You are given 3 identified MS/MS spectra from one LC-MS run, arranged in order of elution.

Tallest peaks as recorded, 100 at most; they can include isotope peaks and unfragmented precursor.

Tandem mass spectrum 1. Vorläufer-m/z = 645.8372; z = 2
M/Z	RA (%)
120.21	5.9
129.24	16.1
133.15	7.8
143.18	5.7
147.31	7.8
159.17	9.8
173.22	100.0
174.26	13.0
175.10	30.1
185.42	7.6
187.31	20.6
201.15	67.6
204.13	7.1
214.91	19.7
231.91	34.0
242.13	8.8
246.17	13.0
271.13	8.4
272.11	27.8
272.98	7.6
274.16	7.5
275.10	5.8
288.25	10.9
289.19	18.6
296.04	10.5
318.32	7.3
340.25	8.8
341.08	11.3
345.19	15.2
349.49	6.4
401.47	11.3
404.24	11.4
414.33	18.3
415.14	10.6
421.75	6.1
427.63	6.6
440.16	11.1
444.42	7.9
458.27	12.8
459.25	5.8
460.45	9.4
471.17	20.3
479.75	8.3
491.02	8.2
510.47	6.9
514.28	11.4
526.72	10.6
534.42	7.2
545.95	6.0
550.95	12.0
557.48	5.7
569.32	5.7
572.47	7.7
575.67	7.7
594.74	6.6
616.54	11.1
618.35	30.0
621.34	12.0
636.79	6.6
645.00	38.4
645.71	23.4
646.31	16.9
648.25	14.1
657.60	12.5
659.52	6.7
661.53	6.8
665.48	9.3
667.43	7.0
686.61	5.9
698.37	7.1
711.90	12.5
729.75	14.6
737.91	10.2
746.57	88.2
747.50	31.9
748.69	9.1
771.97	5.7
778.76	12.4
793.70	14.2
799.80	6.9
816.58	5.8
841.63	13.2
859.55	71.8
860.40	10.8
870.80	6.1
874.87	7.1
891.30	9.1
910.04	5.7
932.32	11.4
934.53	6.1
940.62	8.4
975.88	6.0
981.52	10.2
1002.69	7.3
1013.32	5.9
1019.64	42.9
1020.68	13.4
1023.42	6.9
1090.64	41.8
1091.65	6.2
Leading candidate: SIAC(+57.02)LQC(+57.02)GLIR
Certainty: 0.99
Competing matches: n/a
Matched peaks: y1 175.10, y2 288.25, y3 401.47, y4 458.27, y5 618.35, y6 746.57, y7 859.55, y8 1019.64, y8++ 510.47, y9 1090.64, y9++ 545.95, b2 201.15, b3 272.11, y2-NH3 271.13, b4-H2O 414.33, a2 173.22, a4 404.24, y6 iso1 747.50, y7 iso1 860.40, y8 iso1 1020.68, y9 iso1 1091.65

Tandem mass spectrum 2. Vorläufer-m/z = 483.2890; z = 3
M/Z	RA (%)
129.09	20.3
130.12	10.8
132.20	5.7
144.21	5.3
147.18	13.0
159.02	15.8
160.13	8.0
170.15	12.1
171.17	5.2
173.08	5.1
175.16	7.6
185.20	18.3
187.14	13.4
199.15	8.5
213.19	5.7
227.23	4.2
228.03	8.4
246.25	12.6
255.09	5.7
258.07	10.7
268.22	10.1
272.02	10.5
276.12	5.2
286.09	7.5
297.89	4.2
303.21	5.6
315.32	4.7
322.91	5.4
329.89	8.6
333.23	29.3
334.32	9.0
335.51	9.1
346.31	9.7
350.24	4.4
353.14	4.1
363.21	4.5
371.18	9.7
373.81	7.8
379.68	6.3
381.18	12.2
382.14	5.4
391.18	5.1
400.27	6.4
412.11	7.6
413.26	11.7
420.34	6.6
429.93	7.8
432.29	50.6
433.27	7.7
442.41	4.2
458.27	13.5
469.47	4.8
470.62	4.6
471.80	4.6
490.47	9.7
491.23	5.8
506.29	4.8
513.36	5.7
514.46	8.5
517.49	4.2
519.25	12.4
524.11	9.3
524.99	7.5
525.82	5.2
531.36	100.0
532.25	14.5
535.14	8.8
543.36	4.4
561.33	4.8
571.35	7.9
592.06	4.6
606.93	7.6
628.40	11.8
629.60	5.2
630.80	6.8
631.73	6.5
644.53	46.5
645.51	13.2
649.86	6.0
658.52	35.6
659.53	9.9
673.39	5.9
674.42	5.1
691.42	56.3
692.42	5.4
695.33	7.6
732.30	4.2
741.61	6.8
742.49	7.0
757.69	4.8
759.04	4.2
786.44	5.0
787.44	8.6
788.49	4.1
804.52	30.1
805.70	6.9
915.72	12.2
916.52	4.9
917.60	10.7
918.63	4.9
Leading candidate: KYAGVGDIIVVSVK
Certainty: 0.99
Competing matches: n/a
Matched peaks: y1 147.18, y2 246.25, y3 333.23, y4 432.29, y5 531.36, y6 644.53, y11++ 543.36, b3 363.21, b4 420.34, b5 519.25, b7 691.42, b8 804.52, b9 917.60, y5-H2O 513.36, b7++ or b3-NH3 346.31, y4 iso1 433.27, y5 iso1 532.25, y6 iso1 645.51, b7 iso1 692.42, b8 iso1 805.70, b9 iso1 918.63

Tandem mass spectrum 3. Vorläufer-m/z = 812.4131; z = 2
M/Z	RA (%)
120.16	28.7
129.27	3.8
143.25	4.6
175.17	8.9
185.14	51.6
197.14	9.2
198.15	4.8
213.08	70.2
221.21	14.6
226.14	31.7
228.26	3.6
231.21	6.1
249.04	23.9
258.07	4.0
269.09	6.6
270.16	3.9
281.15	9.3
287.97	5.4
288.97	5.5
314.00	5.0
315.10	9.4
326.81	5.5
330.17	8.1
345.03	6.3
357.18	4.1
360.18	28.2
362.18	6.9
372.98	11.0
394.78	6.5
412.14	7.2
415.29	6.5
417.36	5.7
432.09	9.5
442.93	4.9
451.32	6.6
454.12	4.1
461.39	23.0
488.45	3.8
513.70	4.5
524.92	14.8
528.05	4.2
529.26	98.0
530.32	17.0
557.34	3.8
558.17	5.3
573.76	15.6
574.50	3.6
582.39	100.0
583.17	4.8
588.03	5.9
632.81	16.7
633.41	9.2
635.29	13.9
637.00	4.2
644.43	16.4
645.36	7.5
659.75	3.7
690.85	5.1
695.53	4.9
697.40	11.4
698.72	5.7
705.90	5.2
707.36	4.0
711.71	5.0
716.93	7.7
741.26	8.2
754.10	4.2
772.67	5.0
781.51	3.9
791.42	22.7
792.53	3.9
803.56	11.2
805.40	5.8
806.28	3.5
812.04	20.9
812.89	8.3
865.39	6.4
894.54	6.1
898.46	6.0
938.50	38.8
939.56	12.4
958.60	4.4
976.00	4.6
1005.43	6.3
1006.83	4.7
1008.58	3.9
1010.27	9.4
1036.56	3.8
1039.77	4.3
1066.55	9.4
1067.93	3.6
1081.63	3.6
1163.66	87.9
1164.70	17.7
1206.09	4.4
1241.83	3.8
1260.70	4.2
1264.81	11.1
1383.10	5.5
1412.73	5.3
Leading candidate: VLFTPQFFDPQER
Certainty: 0.99
Competing matches: n/a
Matched peaks: y1 175.17, y3 432.09, y4 529.26, y5 644.43, y6 791.42, y7 938.50, y8 1066.55, y9 1163.66, y9++ 582.39, y10 1264.81, y10++ 632.81, b2 213.08, b3 360.18, b4 461.39, y3-NH3 415.29, y8-H2O++ 524.92, y11-H2O++ 697.40, a2 185.14, precursor-H2O++ 803.56, immonium F 120.16, y5 iso1 645.36, y6 iso1 792.53, y7 iso1 939.56, y9 iso1 1164.70

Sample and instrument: Origin (species): Methylorubrum extorquens PA1. Experimental condition: strain: PA1; material: bacterial cells. Digest: trypsin. Peptides were fragmented with HCD and the spectra were recorded on Orbitrap Fusion. Fragment tolerance: 0.5 m/z.